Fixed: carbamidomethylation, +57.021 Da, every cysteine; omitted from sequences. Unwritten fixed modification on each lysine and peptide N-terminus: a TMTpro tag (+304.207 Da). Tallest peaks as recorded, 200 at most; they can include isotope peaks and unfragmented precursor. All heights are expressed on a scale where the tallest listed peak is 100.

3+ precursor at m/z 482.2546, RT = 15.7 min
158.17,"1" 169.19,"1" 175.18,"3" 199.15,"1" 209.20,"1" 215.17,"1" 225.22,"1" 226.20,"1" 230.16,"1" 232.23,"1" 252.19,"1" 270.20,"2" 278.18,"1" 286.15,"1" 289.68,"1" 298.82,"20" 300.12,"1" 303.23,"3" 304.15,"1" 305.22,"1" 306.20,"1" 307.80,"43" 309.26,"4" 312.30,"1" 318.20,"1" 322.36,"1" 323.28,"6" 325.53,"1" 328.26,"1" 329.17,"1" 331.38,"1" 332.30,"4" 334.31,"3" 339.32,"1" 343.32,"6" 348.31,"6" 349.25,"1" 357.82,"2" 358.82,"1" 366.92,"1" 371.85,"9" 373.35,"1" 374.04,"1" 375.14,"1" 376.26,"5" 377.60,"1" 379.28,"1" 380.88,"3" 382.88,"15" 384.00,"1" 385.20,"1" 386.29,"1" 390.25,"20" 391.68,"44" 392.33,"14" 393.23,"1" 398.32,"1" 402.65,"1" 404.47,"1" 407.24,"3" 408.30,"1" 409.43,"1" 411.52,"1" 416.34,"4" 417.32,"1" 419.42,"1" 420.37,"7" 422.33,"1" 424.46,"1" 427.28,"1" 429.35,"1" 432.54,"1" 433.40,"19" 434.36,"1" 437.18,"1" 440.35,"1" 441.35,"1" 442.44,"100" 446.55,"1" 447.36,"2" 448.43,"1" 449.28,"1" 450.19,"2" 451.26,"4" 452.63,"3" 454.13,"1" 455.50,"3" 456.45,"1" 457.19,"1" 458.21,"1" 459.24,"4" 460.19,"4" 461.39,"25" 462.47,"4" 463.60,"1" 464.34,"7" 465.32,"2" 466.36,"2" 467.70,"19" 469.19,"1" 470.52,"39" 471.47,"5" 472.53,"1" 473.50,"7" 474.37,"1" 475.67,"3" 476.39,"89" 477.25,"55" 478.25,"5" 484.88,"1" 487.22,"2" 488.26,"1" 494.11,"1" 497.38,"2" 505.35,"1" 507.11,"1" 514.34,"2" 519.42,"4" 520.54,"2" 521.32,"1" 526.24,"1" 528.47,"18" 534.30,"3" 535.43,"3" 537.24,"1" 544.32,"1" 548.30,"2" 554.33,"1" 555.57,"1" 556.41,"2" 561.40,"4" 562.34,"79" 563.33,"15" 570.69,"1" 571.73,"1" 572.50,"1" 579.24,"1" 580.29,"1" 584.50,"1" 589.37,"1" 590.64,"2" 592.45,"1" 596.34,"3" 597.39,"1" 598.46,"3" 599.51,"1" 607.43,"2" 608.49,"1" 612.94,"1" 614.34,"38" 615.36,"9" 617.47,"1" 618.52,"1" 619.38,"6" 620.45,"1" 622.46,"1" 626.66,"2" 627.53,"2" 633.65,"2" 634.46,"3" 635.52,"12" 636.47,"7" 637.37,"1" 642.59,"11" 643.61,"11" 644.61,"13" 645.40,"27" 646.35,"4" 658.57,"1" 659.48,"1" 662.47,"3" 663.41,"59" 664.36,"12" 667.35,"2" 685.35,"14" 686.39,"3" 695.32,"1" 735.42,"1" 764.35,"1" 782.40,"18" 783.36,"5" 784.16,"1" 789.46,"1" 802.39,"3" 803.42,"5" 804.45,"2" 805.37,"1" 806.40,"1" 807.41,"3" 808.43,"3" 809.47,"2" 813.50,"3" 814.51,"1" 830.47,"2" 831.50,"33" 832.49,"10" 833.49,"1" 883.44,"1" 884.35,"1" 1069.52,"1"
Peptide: AGETPAHSSAGR
Chance of being right: 0.99
Alternative assignments: none
Calculated monoisotopic mass: 1443.7391 Da; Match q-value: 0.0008
Interpreted peaks:
y9^2	442.44
p-H2O^3	476.39
b3	562.34
b4	663.41
y5	477.25
y8^2	391.68
y6^2	307.80
y6	614.34
b6	831.50
b4-H2O	645.40
y6-H2O^2	298.82
y4	390.25
b2 or y9-H2O^2	433.40
y8	782.40
b8^2	528.47
b3 M+1	563.33
y8-H2O^2	382.88
y7	685.35
b4 M+1	664.36
b6 M+1	832.49
y6 M+1	615.36
y7^2	343.32
a1	348.31
b1	376.26
y5 M+1	478.25
y8 M+1	783.36
b4-H2O M+1	646.35
y5-H2O	459.24
b6-H2O	813.50
y3	303.23
y11^2	535.43
y7 M+1	686.39
y1	175.18
y6-H2O	596.34
b10^2	607.43
b6-H2O M+1	814.51
y6-H2O M+1	597.39

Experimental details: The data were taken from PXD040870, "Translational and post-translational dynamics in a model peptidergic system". The origin of the sample is Rattus norvegicus. Experimental condition: strain: Sprague Dawley; material: supraoptic nucleus (neuronal cell bodies); group: treatments mixed within TMT plex: control and 48 h water deprivation; fraction: 13. The digest was prepared with trypsin. The fragmentation method was CID, and the measurements were made on Orbitrap Fusion Lumos. The fragment scans are low resolution (about ±0.5 m/z).